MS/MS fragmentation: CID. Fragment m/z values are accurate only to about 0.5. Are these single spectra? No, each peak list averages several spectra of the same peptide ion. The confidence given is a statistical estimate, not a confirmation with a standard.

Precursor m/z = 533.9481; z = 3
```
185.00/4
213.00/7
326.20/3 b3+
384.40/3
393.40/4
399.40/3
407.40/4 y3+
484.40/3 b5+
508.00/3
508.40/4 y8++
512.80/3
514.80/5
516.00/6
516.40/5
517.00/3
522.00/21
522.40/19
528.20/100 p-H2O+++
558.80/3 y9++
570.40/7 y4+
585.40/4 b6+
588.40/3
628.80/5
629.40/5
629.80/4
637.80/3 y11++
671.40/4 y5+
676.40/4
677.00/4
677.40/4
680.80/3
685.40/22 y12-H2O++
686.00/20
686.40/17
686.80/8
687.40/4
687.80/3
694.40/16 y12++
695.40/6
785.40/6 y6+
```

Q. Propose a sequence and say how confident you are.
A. {"VLISATTENTYLM[Oxidation]K": "firm, 99%"}